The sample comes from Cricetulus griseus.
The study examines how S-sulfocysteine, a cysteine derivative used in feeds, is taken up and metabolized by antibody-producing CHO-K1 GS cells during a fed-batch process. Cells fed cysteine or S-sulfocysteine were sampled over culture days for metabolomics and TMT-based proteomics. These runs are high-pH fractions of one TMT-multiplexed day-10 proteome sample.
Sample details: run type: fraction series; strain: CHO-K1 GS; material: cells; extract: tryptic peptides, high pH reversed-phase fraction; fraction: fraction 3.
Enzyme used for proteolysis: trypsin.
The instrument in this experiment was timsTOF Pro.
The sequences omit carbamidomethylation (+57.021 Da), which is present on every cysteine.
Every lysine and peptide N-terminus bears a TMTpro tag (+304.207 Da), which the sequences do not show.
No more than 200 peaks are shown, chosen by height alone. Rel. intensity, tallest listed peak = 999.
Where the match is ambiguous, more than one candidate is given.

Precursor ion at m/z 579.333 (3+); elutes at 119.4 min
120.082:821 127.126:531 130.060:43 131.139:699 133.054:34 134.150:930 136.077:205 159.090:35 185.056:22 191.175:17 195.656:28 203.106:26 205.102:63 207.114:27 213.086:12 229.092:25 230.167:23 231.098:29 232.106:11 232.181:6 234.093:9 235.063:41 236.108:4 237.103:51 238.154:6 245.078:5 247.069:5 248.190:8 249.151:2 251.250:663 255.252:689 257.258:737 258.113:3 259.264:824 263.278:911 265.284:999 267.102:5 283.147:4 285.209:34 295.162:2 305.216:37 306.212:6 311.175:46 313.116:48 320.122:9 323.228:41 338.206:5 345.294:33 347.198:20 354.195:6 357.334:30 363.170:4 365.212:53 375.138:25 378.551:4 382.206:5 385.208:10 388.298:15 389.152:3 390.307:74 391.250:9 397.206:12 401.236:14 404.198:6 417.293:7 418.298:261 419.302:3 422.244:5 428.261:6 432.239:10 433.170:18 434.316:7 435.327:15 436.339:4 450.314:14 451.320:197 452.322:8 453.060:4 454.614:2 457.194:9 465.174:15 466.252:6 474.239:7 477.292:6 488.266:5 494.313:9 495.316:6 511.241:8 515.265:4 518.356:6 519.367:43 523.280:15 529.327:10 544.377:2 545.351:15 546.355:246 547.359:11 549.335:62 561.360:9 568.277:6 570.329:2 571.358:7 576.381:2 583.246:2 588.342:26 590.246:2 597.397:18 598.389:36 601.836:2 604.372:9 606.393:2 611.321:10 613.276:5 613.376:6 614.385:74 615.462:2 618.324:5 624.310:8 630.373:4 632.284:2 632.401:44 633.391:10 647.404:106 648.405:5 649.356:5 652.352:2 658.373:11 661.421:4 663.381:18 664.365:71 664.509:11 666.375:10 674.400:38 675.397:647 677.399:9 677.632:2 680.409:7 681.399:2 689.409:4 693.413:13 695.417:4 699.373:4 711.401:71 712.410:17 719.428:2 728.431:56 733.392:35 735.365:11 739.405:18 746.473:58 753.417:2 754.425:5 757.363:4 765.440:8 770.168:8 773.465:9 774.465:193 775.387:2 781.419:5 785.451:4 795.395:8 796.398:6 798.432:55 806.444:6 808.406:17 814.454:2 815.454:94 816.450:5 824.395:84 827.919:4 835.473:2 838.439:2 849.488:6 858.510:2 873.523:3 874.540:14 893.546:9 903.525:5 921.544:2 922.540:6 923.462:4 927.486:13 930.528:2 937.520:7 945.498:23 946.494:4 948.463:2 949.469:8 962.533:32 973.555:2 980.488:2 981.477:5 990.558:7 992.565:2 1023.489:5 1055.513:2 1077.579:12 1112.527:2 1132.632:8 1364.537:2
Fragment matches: y1 at 451.320 | y2 at 614.385 | y3 at 728.431 | y4 at 815.454 | y5 at 962.533 | b1 at 418.298 | b2 at 546.355 | b3 at 675.397 | b4 at 774.465 | b5 at 921.544 | y3-17 at 711.401 | y4-17 at 798.432 | y5-17 at 945.498 | b2-17 at 529.327 | b3-17 at 658.373 | b5-18 at 903.525 | b6-18 at 990.558 | a1 at 390.307 | a2 at 518.356 | a3 at 647.404 | a4 at 746.473 | a5 at 893.546 | immonium F at 120.082 | immonium Y at 136.077 | intact tag at 305.216 | tag reporter at 127.126 | tag reporter at 131.139 | tag reporter at 134.150 | b1+i at 419.302 | y1+i at 452.322 | b2+i at 547.359 | a3+i at 648.405 | y3-17+i at 712.410 | y4+i at 816.450 | y5-17+i at 946.494
Candidate: IQEVFSNYK
Est. probability: 99%
Close rivals: -
Modifications: only the fixed ones
Matched intensity: 44%
Bond coverage: 8 of 8
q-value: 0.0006
Precursor neutral mass: 1734.977 Da
Order taken from the database: none
Probable co-eluting peptide: IMDCVGCFK [z=3] - b2 at 549.335 | y2 at 598.389 | b3 at 664.365 | b4 at 824.395 | b5 at 923.462 | b6 at 980.488